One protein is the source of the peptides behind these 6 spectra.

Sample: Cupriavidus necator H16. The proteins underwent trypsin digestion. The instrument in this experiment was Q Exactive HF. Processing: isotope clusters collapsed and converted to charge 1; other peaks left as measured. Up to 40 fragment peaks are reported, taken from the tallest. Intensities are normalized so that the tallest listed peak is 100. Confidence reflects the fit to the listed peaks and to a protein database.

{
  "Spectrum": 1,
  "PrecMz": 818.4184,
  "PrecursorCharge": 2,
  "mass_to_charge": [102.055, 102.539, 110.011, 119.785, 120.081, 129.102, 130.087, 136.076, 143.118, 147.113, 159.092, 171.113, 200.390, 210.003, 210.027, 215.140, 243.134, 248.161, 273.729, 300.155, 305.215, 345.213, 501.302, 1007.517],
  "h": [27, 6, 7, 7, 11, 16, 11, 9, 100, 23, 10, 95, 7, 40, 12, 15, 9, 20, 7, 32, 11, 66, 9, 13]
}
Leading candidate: GLEIDTFMLDGVPTK (very high)
Fragment annotation: 102.055 [imm(E)]; 120.081 [imm(F)]; 129.102 [y1-18]; 130.087 [y1-17]; 143.118 [a2]; 147.113 [y1]; 171.113 [b2]; 215.140 [int. LE-28]; 243.134 [int. LE]; 248.161 [y2]; 300.155 [b3]; 345.213 [y3]; 501.302 [y5]; 1007.517 [y9]

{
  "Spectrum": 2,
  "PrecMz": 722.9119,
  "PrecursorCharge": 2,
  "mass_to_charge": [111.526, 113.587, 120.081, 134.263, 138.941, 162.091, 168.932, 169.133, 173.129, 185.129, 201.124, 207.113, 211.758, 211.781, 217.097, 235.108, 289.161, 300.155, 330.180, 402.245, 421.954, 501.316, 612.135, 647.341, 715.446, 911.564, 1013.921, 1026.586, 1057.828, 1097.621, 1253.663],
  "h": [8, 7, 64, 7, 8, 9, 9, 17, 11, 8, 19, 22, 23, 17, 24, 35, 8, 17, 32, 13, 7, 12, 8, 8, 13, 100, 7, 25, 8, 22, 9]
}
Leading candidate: FSLADPVTLVLGGR (very high)
Fragment annotation: 120.081 [imm(F)]; 173.129 [int. SL-28]; 185.129 [int. LA]; 201.124 [int. SL]; 207.113 [a2]; 217.097 [b2-18]; 235.108 [b2]; 289.161 [y3]; 300.155 [int. LAD]; 330.180 [b3-18]; 402.245 [y4]; 501.316 [y5]; 715.446 [y7]; 911.564 [y9]; 1026.586 [y10]; 1097.621 [y11]

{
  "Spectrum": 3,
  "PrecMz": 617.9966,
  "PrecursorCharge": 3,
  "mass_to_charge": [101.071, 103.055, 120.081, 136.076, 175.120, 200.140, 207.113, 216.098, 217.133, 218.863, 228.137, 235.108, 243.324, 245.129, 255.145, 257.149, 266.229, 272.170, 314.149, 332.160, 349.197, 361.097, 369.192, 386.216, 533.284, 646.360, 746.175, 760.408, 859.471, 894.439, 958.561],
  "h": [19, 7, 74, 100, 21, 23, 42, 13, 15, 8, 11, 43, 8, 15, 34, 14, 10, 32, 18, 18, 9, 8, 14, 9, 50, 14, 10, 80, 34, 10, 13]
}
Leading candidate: YAISPFSQVVNIFNPR (very high)
Fragment annotation: 101.071 [imm(Q)]; 120.081 [imm(F)]; 136.076 [imm(Y)]; 175.120 [y1]; 200.140 [int. QV-28]; 207.113 [a2]; 216.098 [int. SQ]; 217.133 [int. PF-28]; 228.137 [int. QV]; 235.108 [b2]; 245.129 [int. PF]; 255.145 [y2-17]; 272.170 [y2]; 314.149 [int. SPF-18]; 332.160 [int. SPF]; 369.192 [y3-17]; 386.216 [y3]; 533.284 [y4]; 646.360 [y5]; 760.408 [y6]; 859.471 [y7]; 894.439 [b8]; 958.561 [y8]

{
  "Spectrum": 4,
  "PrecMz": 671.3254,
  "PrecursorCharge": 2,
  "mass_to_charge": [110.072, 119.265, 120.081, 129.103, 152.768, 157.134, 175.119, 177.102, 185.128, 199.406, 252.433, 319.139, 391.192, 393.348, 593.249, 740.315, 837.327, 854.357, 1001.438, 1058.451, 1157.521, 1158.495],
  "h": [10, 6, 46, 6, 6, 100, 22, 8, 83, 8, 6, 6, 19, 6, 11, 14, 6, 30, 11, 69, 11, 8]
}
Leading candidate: ALVGFNFSDSER (very high)
Fragment annotation: 120.081 [imm(F)]; 157.134 [a2]; 175.119 [y1]; 185.128 [b2]; 319.139 [int. GFN]; 391.192 [y3]; 593.249 [y5]; 740.315 [y6]; 837.327 [y7-17]; 854.357 [y7]; 1001.438 [y8]; 1058.451 [y9]; 1157.521 [y10]

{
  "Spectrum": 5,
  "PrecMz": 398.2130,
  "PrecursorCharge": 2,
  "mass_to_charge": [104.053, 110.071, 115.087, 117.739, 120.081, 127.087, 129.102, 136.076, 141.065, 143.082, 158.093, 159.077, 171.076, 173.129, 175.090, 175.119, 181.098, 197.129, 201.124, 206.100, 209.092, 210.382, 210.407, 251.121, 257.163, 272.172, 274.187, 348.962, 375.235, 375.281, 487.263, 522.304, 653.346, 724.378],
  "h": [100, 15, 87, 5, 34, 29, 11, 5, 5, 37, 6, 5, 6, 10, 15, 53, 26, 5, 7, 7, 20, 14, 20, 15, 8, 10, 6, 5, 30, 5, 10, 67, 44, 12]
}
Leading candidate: AAMFTVR (very high)
Fragment annotation: 104.053 [imm(M)]; 115.087 [a2]; 120.081 [imm(F)]; 143.082 [b2]; 158.093 [y1-17]; 173.129 [int. TV-28]; 175.119 [y1]; 201.124 [int. TV]; 257.163 [y2-17]; 274.187 [y2]; 375.235 [y3]; 522.304 [y4]; 653.346 [y5]; 724.378 [y6]

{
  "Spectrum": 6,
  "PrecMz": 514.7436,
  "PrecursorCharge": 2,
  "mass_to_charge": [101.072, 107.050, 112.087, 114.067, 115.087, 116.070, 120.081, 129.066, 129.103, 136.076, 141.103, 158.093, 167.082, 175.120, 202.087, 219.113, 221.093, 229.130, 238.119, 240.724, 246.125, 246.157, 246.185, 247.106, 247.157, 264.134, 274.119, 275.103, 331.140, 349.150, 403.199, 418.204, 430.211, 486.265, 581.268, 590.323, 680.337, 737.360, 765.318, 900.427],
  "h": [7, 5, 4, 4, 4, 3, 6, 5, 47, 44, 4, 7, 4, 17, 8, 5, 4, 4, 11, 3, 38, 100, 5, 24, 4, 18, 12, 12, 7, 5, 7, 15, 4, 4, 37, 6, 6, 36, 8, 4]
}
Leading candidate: QYGVYGDAR (very high)
Fragment annotation: 101.072 [a1]; 112.087 [imm(R-17)]; 136.076 [imm(Y)]; 158.093 [y1-17]; 175.120 [y1]; 221.093 [int. YG]; 229.130 [y2-17]; 246.157 [y2]; 264.134 [a2]; 274.119 [b2-18]; 275.103 [b2-17]; 331.140 [b3-18]; 349.150 [b3]; 418.204 [y4]; 430.211 [b4-18]; 581.268 [y5]; 680.337 [y6]; 737.360 [y7]; 765.318 [b7-18]; 900.427 [y8]

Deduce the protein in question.
Outer membrane receptor, TonB dependent (fhuE, Q0K0L0).

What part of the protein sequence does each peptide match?
GLEIDTFMLDGVPTK (150-164), ALVGFNFSDSER (410-421), YAISPFSQVVNIFNPR (426-441), QYGVYGDAR (462-470), FSLADPVTLVLGGR (471-484), AAMFTVR (751-757).

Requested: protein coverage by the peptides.
A total of 73 of 760 residues (10%).